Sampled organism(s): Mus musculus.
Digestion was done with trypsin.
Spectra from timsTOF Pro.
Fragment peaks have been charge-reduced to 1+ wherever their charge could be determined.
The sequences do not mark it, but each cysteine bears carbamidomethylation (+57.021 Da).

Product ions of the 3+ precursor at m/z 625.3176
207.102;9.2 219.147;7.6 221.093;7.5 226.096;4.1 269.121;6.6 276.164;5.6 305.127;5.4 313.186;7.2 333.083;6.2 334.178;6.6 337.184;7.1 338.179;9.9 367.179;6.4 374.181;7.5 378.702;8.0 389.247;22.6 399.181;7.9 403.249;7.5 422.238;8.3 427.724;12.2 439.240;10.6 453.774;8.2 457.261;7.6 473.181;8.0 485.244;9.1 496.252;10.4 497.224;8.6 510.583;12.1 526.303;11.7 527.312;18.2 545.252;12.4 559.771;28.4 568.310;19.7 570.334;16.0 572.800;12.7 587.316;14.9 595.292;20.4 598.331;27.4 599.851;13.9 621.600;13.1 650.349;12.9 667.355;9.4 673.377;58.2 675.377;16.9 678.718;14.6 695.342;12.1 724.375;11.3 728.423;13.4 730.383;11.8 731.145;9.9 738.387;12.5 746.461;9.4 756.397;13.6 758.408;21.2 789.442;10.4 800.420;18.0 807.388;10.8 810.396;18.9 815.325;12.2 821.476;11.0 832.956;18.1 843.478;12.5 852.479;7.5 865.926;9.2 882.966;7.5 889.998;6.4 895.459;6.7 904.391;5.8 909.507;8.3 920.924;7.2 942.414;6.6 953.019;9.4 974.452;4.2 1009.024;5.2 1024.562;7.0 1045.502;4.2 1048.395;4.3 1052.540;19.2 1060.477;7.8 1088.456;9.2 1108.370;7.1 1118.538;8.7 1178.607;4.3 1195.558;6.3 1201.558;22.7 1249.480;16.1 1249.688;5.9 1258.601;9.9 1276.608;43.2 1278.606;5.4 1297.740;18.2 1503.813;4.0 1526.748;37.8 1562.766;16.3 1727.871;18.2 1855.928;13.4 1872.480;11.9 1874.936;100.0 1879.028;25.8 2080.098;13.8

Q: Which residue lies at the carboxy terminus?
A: Arginine, symbol R.

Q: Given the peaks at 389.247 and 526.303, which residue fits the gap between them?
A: It works out to 137.056, which fits histidine (H) (residue mass 137.059).

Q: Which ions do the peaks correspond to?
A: {"y2": 276.16, "int. CDG": 333.08, "b6-H2O++": 334.18, "y5++": 337.18, "int. LSH": 338.18, "b7++": 378.70, "y3": 389.25, "y7++": 422.24, "b4": 485.24, "y4": 526.30, "y9++": 559.77, "a5": 570.33, "y10++": 595.29, "b5": 598.33, "b6-H2O": 667.36, "y5": 673.38, "y12++": 695.34, "b7-H2O": 738.39, "b7": 756.40, "y14++": 807.39, "y7": 843.48, "a10": 1060.48, "b10": 1088.46, "y9": 1118.54, "b11": 1201.56, "y11-H2O": 1258.60, "y11": 1276.61, "y13": 1526.75}

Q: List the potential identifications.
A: FLSHISACDGIFHLTR (prob. 0.99)

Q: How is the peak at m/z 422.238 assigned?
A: Ion: y7++. m/z: 422.238. Corresponds to the last 7 residues (GIFHLTR), charge 2+.

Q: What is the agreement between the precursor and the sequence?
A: Against the calculated m/z of 625.3174, the error is +0.3 ppm.

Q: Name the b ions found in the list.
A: b4, b5, b7, b10 and b11.